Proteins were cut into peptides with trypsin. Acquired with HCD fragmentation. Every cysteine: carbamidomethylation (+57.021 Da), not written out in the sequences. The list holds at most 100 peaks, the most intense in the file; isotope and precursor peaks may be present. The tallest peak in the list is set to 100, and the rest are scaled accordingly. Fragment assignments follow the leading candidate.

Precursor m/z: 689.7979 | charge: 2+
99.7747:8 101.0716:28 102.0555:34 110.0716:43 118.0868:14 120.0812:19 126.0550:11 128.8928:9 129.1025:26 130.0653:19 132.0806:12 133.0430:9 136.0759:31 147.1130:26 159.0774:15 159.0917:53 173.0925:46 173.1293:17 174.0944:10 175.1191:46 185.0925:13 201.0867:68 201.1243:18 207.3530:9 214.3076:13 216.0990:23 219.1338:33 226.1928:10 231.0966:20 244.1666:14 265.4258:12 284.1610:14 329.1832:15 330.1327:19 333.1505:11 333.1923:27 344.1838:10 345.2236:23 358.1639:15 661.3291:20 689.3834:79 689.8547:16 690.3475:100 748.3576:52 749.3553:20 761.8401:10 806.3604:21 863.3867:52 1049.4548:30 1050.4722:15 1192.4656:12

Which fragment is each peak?
* 175.1191 = y1
* 345.2236 = y3
* 661.3291 = y6
* 748.3576 = y7
* 863.3867 = y8
* 1049.4548 = y9
* 201.0867 = b2
* 330.1327 = b3
* 173.0925 = a2
* 102.0555 = Imm-E
* 159.0917 = Imm-W
* 174.0944 = a2 isotope
* 749.3553 = y7 isotope

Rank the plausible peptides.
AEEWDSSNDAVR (near certain, 99%)

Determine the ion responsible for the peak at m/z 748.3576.
At m/z 748.3576 the ion is y7, which denotes the last 7 residues (SSNDAVR), charge 1+.

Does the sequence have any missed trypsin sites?
Missed sites: 0.

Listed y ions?
y1, y3, y6, y7, y8 and y9.

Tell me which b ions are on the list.
b2 and b3.